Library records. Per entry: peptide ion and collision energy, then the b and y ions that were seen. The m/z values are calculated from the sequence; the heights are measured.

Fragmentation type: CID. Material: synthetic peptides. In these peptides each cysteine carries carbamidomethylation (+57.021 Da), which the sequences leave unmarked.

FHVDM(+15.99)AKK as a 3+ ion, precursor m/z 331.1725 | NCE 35
• 608.31 5 = y5
• 499.23 14 = b4
• 493.28 5 = y4
• 423.20 58 = b7++
• 384.20 5 = b3
• 354.19 100 = y6++
• 346.24 7 = y3
• 323.64 4 = b5++
• 304.66 14 = y5++
• 285.13 53 = b2
• 275.21 4 = y2
• 247.14 25 = y4++
• 147.11 5 = y1

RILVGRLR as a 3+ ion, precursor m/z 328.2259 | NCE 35
• 539.37 6 = b5
• 482.34 11 = b4
• 413.78 83 = y7++
• 404.78 17 = b7++
• 383.28 83 = b3
• 357.24 44 = y6++
• 348.24 83 = b6++
• 300.70 6 = y5++
• 288.20 28 = y2
• 270.19 39 = b2
• 251.17 100 = y4++
• 175.12 39 = y1

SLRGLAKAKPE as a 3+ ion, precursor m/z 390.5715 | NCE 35
• 797.50 6 = b8
• 726.46 6 = b7
• 643.38 8 = y6
• 598.37 100 = b6
• 572.34 28 = y5
• 541.84 6 = y10++
• 527.33 41 = b5
• 511.83 15 = b10++
• 485.30 17 = y9++
• 463.30 34 = b9++
• 444.25 85 = y4
• 414.25 3 = b4
• 407.25 3 = y8++
• 399.25 15 = b8++
• 378.73 39 = y7++
• 373.21 20 = y3
• 363.73 6 = b7++
• 357.22 7 = b3
• 322.19 23 = y6++
• 299.69 4 = b6++
• 286.67 17 = y5++
• 264.17 2 = b5++
• 245.11 80 = y2
• 222.63 1 = y4++
• 201.12 4 = b2
• 148.06 3 = y1

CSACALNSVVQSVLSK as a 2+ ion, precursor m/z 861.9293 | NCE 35
• 1576.75 11 = b15
• 1489.71 16 = b14
• 1475.79 9 = y14
• 1404.75 22 = y13
• 1376.63 15 = b13
• 1277.56 9 = b12
• 1244.72 38 = y12
• 1190.53 24 = b11
• 1173.68 56 = y11
• 1062.47 38 = b10
• 1060.60 100 = y10
• 963.40 22 = b9
• 946.56 78 = y9
• 781.91 5 = y15++
• 777.30 56 = b7
• 760.46 96 = y7
• 738.40 20 = y14++
• 702.88 7 = y13++
• 663.26 31 = b6
• 661.39 62 = y6
• 622.86 7 = y12++
• 587.35 11 = y11++
• 550.17 15 = b5
• 533.33 53 = y5
• 530.80 9 = y10++
• 479.14 11 = b4
• 473.78 4 = y9++
• 446.30 20 = y4
• 430.27 9 = y8++
• 347.23 33 = y3
• 319.11 11 = b3

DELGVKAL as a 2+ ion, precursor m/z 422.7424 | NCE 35
• 713.38 19 = b7
• 642.35 9 = b6
• 600.41 90 = y6
• 514.25 29 = b5
• 487.32 100 = y5
• 430.30 9 = y4
• 415.18 12 = b4
• 365.23 1 = y7++
• 358.16 43 = b3
• 357.20 3 = b7++
• 331.23 40 = y3
• 300.71 5 = y6++
• 245.08 85 = b2
• 203.14 10 = y2
• 132.10 5 = y1

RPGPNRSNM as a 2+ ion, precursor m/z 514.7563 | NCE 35
• 872.40 40 = y8
• 775.35 24 = y7
• 718.33 4 = y6
• 678.38 1 = b6
• 522.28 2 = b5
• 440.23 100 = b8++
• 436.71 16 = y8++
• 408.24 2 = b4
• 383.21 8 = b7++
• 359.67 2 = y6++
• 351.13 2 = y3
• 339.69 12 = b6++
• 311.18 1 = b3
• 264.10 2 = y2
• 254.16 33 = b2

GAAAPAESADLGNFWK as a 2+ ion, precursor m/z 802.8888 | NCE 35
• 1458.66 4 = b15
• 1405.67 1 = y13
• 1334.64 66 = y12
• 1272.59 4 = b14
• 1237.58 4 = y11
• 1166.55 7 = y10
• 1125.52 3 = b13
• 1037.51 16 = y9
• 1011.47 4 = b12
• 954.45 8 = b11
• 950.47 8 = y8
• 879.44 9 = y7
• 841.37 5 = b10
• 774.38 3 = y15++
• 764.41 7 = y6
• 738.86 5 = y14++
• 726.34 4 = b9
• 703.34 21 = y13++
• 667.82 100 = y12++
• 655.30 5 = b8
• 651.32 13 = y5
• 594.30 5 = y4
• 568.27 7 = b7
• 480.26 4 = y3
• 439.23 2 = b6
• 333.19 3 = y2
• 271.14 7 = b4

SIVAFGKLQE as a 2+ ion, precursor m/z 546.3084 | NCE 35
• 944.56 77 = b9
• 891.49 67 = y8
• 816.50 26 = b8
• 792.43 70 = y7
• 721.39 88 = y6
• 703.41 11 = b7
• 575.32 34 = b6
• 574.32 100 = y5
• 518.30 54 = b5
• 517.30 15 = y4
• 502.79 9 = y9++
• 472.78 43 = b9++
• 446.25 43 = y8++
• 408.75 3 = b8++
• 396.72 1 = y7++
• 389.20 8 = y3
• 371.23 40 = b4
• 361.20 3 = y6++
• 352.21 1 = b7++
• 300.19 35 = b3
• 276.12 9 = y2
• 201.12 25 = b2

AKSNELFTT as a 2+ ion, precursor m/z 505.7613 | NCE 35
• 891.46 68 = b8
• 811.38 24 = y7
• 790.41 100 = b7
• 643.34 72 = b6
• 610.31 4 = y5
• 530.26 48 = b5
• 481.27 40 = y4
• 470.24 12 = y8++
• 446.23 36 = b8++
• 401.21 8 = b4
• 368.18 40 = y3
• 221.11 48 = y2
• 200.14 12 = b2

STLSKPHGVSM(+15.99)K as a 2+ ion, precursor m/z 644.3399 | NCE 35
• 1141.57 4 = b11
• 1099.59 5 = y10
• 994.53 4 = b10
• 986.51 13 = y9
• 907.50 25 = b9
• 899.48 9 = y8
• 808.43 2 = b8
• 771.38 100 = y7
• 751.41 7 = b7
• 674.33 4 = y6
• 614.35 8 = b6
• 600.82 5 = y11++
• 571.29 7 = b11++
• 550.30 20 = y10++
• 537.27 11 = y5
• 517.30 6 = b5
• 497.77 3 = b10++
• 493.76 10 = y9++
• 480.25 3 = y4
• 454.25 1 = b9++
• 450.24 5 = y8++
• 389.20 20 = b4
• 386.19 1 = y7++
• 381.18 15 = y3
• 302.17 3 = b3
• 294.15 3 = y2
• 189.09 1 = b2

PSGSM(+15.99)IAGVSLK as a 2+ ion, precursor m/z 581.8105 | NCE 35
• 1065.56 53 = y11
• 1016.51 13 = b11
• 978.53 100 = y10
• 921.51 15 = y9
• 903.42 13 = b10
• 834.48 25 = y8
• 816.39 38 = b9
• 717.32 8 = b8
• 687.44 42 = y7
• 660.30 23 = b7
• 589.27 15 = b6
• 574.36 75 = y6
• 533.28 17 = y11++
• 503.32 53 = y5
• 489.77 3 = y10++
• 476.18 17 = b5
• 461.26 5 = y9++
• 446.30 8 = y4
• 417.74 3 = y8++
• 347.23 58 = y3
• 329.15 13 = b4
• 260.20 10 = y2
• 242.11 7 = b3
• 185.09 12 = b2

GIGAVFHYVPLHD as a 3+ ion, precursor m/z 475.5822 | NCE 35
• 627.82 100 = y11++
• 599.31 3 = y10++
• 563.79 14 = y9++
• 514.25 12 = y8++
• 481.24 5 = y4
• 440.72 2 = y7++
• 423.22 13 = b8++
• 398.24 3 = b5
• 299.17 2 = b4
• 271.10 2 = y2
• 228.13 1 = b3
• 171.11 8 = b2

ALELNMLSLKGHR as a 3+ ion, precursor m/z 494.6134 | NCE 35
• 705.90 1 = y12++
• 649.36 100 = y11++
• 585.83 12 = b11++
• 584.83 15 = y10++
• 528.29 7 = y9++
• 471.27 6 = y8++
• 427.26 6 = b4
• 349.21 6 = y6++
• 314.17 3 = b3
• 185.13 8 = b2